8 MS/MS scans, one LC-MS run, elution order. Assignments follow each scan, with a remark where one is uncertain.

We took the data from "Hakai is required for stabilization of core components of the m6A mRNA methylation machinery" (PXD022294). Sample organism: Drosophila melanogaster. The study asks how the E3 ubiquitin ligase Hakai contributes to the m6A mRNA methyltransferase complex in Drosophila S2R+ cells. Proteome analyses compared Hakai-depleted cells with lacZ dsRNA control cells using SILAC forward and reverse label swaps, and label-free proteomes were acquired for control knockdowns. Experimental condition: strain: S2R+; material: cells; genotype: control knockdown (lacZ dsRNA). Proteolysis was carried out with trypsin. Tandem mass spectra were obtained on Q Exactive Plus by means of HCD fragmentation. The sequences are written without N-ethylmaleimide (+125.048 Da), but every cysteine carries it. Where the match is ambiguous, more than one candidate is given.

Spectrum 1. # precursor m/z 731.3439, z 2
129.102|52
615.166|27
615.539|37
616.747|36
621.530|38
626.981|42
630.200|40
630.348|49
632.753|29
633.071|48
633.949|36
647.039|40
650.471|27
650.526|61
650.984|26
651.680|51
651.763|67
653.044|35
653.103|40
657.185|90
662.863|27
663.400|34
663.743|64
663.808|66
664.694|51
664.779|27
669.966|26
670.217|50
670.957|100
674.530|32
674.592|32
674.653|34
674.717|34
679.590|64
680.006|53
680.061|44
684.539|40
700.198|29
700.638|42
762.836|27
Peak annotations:
y1-H2O	129.10
Top candidate: KAEEESNAQAEQK 0.60

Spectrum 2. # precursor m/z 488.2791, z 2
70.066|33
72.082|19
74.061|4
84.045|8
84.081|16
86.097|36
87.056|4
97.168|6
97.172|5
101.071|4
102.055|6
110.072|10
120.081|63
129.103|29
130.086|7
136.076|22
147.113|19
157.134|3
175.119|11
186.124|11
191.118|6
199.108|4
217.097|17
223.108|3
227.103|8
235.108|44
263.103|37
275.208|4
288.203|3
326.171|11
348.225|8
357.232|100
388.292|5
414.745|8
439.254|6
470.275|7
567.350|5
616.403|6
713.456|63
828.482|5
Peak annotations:
y1 +K	147.11
y2 +K	275.21
y3 +L	388.29
y5 +EV	616.40
y6 +P	713.46
y6^2	357.23
y7 +D	828.48
y7^2	414.75
b2 +FD	263.10
y1-H2O	129.10
y1-NH3	130.09
y6-H2O^2	348.23
a2	235.11
internal PE-CO	199.11
internal PE	227.10
internal PEV	326.17
internal PEVL	439.25
internal PEVLK	567.35
Imm-P	70.07
Imm-V	72.08
Imm-E-H2O	84.05
Imm-K-NH3	84.08
Imm-L/I	86.10
Imm-E	102.06
Imm-F	120.08
Top candidate: FDPEVLKK 0.99
Protein's organism: Drosophila melanogaster

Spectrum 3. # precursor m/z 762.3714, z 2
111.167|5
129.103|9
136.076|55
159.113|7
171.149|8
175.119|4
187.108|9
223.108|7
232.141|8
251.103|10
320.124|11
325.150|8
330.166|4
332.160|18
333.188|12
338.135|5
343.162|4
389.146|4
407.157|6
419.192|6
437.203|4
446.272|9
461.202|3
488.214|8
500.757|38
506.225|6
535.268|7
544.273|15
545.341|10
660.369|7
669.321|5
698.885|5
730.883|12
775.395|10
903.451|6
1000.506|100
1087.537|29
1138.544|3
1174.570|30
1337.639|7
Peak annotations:
y1 +R	175.12
y2 +G	232.14
y3 +T	333.19
y4 +L	446.27
y5 +V	545.34
y6 +D	660.37
y7 +D	775.40
y8 +Q	903.45
y9 +P	1000.51
y9^2	500.76
y10 +S	1087.54
y10^2	544.27
y11 +S	1174.57
y12 +Y	1337.64
y12^2	669.32
b2 +VS	187.11
b4 +YS	437.20
y10-H2O^2	535.27
b3-H2O	332.16
b4-H2O	419.19
b5-H2O	506.23
a2	159.11
internal SY-CO	223.11
internal SY	251.10
internal SYS-H2O	320.12
internal SYS	338.14
Imm-Y	136.08
Top candidate: VSYSSPQDDVLTGR 0.99
Protein's organism: Drosophila melanogaster

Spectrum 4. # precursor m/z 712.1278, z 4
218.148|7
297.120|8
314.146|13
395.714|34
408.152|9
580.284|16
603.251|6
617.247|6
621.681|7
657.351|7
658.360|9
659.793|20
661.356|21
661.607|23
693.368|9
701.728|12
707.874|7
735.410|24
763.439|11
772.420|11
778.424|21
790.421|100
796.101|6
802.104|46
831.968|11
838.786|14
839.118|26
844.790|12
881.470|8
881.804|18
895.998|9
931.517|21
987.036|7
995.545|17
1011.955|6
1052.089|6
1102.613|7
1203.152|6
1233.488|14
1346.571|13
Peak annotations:
y2 +AK	218.15
y13^2	763.44
y14^2 +H	831.97
y15^2 +Q	896.00
y16^2 +A	931.52
y17^2 +Q	995.55
y18^2 +L	1052.09
y18^3	701.73
y19^2 +T	1102.61
y19^3	735.41
y20^3 +E	778.42
y21^3 +A	802.10
y22^3 +Q	844.79
b3 +ANQ	314.15
y17-NH3^2	987.04
b3-NH3	297.12
parent-NH3^4	707.87
Top candidate: ANQQAETLQAQHALLQQQRDELLAK 0.90
Protein's organism: Drosophila melanogaster

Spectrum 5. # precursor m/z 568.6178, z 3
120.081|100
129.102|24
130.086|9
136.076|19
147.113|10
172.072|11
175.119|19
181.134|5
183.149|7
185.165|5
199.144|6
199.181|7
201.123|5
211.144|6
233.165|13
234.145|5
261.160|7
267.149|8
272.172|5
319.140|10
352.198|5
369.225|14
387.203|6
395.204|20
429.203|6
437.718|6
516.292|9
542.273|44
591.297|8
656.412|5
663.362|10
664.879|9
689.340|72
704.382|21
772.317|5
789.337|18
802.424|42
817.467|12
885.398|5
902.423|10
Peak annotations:
y1 +R	175.12
y3 +YG	395.20
y4 +F	542.27
y5 +F	689.34
y6 +L	802.42
b8	789.34
b9 +L	902.42
b8-NH3	772.32
b9-NH3	885.40
internal NG	172.07
internal LF-CO	233.17
internal LF	261.16
Imm-F	120.08
Imm-Y	136.08
Top candidate: ADKDTSNGLLFFYGR 0.90

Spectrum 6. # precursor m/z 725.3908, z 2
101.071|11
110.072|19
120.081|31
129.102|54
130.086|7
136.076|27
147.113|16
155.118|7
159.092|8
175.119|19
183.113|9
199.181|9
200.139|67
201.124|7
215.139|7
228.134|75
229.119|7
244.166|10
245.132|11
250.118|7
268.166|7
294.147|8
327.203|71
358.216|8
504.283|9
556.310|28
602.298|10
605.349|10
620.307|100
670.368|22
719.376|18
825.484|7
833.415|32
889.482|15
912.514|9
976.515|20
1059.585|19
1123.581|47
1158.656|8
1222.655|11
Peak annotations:
y1 +K	147.11
y2 +M(ox)	294.15
y5 +PTQ	620.31
y6 +V	719.38
y8 +GL	889.48
y9 +S	976.52
y10 +F	1123.58
y11 +V	1222.66
b2 +NL	228.13
b3 +V	327.20
y1-H2O	129.10
y1-NH3	130.09
y5-CH4SO	556.31
y5-H2O	602.30
y8-CH4SO	825.48
y9-CH4SO	912.51
y10-CH4SO	1059.59
y11-CH4SO	1158.66
a2	200.14
Imm-Q	101.07
Imm-F	120.08
Top candidate: NLVFSGLVPTQM(ox)K 0.99
Protein's organism: Drosophila melanogaster

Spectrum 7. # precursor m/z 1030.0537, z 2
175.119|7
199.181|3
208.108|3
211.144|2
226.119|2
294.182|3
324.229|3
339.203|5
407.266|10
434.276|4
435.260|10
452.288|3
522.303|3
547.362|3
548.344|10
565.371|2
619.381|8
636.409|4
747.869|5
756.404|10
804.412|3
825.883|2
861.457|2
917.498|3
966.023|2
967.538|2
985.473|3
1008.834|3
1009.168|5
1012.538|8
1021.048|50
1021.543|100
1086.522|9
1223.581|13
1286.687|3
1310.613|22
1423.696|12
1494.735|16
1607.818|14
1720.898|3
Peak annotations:
y1 +R	175.12
y4 +SFI	522.30
y6 +YA	756.40
y8 +ND	985.47
y9 +T	1086.52
y10 +H	1223.58
y11 +S	1310.61
y12 +L	1423.70
y13 +A	1494.74
y13^2	747.87
y14 +L	1607.82
y14^2	804.41
y15 +I	1720.90
y16^2 +L	917.50
y17^2 +P	966.02
b2 +QP	226.12
b3 +L	339.20
b4 +I	452.29
b5 +L	565.37
b6 +A	636.41
b2-H2O	208.11
b4-H2O	434.28
b4-NH3	435.26
b5-H2O	547.36
b5-NH3	548.34
b6-NH3	619.38
parent-H2O^2	1021.05
parent-NH3^2	1021.54
internal PL	211.14
internal PLI	324.23
Top candidate: QPLILALSHTNDYASFIR 0.99
Protein's organism: Drosophila melanogaster

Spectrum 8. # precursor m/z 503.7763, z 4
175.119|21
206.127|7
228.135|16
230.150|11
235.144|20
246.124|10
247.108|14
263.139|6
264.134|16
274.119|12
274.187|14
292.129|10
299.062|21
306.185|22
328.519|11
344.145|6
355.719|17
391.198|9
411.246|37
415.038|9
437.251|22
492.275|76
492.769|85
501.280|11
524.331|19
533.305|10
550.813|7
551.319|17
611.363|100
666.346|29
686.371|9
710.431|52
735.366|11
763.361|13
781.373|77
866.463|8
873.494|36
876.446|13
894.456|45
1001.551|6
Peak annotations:
y1 +R	175.12
y2 +V	274.19
y3 +H	411.25
y3^2	206.13
y4 +L	524.33
y5 +S	611.36
y5^2	306.19
y6 +V	710.43
y6^2	355.72
y7 +Y	873.49
y7^2	437.25
y8 +Q	1001.55
y8^2	501.28
y9^2 +V	550.81
y8-H2O^2	492.28
y8-NH3^2	492.77
b5-H2O	551.32
b6-H2O	666.35
b7-H2O	781.37
b8-H2O	894.46
internal VQ	228.14
internal TK	230.15
internal YV-CO	235.14
internal YV	263.14
internal QY-CO	264.13
internal QY	292.13
internal LDD	344.15
internal VQY	391.20
Top candidate: EPTKLDDLVQYVSLHVR 0.99